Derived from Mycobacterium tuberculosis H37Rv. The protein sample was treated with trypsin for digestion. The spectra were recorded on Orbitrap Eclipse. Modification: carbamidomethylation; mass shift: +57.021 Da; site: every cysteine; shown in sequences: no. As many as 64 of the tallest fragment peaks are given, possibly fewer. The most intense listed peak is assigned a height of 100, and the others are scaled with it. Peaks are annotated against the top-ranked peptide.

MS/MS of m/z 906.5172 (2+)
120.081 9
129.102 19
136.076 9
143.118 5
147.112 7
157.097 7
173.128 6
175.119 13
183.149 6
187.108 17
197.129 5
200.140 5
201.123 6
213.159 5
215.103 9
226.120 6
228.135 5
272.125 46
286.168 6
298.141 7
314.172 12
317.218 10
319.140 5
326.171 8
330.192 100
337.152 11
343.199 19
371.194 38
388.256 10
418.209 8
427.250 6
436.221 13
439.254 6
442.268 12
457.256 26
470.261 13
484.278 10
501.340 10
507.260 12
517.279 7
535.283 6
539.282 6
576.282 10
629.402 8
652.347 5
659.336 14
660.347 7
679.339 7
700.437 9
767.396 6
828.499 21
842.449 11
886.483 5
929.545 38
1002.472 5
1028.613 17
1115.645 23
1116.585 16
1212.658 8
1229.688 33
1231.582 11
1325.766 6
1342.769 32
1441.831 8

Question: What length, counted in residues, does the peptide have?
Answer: 19 amino acid residues.

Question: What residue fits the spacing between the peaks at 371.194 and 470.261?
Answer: Spacing 99.067 -> valine (V), residue mass 99.068.

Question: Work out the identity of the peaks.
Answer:
m/z 147.112: y1 +K
m/z 317.218: y3 +GL
m/z 388.256: y4 +A
m/z 501.340: y5 +L
m/z 629.402: y6 +Q
m/z 700.437: y7 +A
m/z 828.499: y9 +GA
m/z 929.545: y10 +T
m/z 1028.613: y11 +V
m/z 1115.645: y12 +S
m/z 1229.688: y13 +N
m/z 1342.769: y14 +L
m/z 1441.831: y15 +V
m/z 157.097: b2 +GV
m/z 272.125: b3 +D
m/z 371.194: b4 +V
m/z 470.261: b5 +V
m/z 1212.658: y13-NH3
m/z 767.396: b8-NH3
m/z 129.102: a2
m/z 343.199: a4
m/z 442.268: a5
m/z 173.128: int. VT-CO
m/z 187.108: int. SV
m/z 200.140: int. LN-CO
m/z 201.123: int. VT
m/z 213.159: int. VL
m/z 215.103: int. VD
m/z 228.135: int. LN
m/z 314.172: int. VDV

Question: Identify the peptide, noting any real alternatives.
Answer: GVDVVLNSVTGAAQLAGLK
Probability: 99%

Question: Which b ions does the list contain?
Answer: b2, b3, b4 and b5.

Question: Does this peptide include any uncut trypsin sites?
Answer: No, none.

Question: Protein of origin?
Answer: Phthioceranic/hydroxyphthioceranic acid synthase (pks2, P9WQE9), residues 1634 to 1652.

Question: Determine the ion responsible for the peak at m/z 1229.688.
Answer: The ion y13 gives the peak at m/z 1229.688; it corresponds to the last 13 residues (NSVTGAAQLAGLK), charge 1+.